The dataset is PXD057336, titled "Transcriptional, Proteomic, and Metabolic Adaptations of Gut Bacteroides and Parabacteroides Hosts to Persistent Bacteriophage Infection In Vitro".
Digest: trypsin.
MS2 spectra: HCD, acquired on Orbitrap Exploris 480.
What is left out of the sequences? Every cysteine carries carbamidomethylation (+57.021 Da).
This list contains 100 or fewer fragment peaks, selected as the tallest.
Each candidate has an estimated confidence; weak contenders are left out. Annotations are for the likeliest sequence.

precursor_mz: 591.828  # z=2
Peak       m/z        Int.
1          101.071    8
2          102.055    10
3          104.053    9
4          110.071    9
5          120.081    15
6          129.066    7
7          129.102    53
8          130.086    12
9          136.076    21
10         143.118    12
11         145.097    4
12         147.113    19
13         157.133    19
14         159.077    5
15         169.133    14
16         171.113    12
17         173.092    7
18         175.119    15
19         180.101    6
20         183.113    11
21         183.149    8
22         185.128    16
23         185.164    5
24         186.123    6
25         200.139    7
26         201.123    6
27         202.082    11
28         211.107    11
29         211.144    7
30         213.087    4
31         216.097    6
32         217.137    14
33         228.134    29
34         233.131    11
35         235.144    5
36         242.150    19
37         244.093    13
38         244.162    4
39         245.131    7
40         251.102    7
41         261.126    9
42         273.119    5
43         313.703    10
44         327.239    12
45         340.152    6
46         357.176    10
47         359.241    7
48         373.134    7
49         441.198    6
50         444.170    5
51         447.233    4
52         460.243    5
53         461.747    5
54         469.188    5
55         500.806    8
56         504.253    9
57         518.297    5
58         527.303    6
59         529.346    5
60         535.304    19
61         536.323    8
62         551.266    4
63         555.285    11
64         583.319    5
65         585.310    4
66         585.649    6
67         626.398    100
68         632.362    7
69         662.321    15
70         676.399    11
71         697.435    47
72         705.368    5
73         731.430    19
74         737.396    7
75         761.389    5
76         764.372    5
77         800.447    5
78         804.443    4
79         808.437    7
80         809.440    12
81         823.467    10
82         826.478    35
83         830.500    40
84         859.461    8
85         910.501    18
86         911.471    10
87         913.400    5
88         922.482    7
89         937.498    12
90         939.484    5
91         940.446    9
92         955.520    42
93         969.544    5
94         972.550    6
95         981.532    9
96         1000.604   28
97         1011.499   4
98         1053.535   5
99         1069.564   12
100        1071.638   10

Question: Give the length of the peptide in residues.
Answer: Length: 11 residues.

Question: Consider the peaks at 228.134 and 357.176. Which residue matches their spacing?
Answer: They sit 129.042 apart, and that matches glutamate (E) (residue mass 129.043).

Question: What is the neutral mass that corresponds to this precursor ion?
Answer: A neutral mass of 1181.641 Da follows from (m/z − 1.00728) × 2.

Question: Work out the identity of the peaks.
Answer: 175.119 -> y1, 359.241 -> y3, 529.346 -> y5, 626.398 -> y6, 313.703 -> y6^2, 697.435 -> y7, 826.478 -> y8, 955.520 -> y9, 1069.564 -> y10, 228.134 -> b2, 357.176 -> b3, 937.498 -> b9, 211.107 -> b2-NH3, 340.152 -> b3-NH3, 469.188 -> b4-NH3, 200.139 -> a2, 583.319 -> prec-NH3^2, 373.134 -> NEE internal, 444.170 -> NEEA internal, 102.055 -> immonium E

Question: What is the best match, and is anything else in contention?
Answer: LNEEAPGILAR - 99%

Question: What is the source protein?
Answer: dTDP-4-dehydrorhamnose reductase (rfbD, A0A415N846, Bacteroides intestinalis), residues 78 to 88.

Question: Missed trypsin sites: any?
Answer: Missed cleavages: none.

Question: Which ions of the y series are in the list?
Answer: y1, y3, y5, y6, y7, y8, y9 and y10.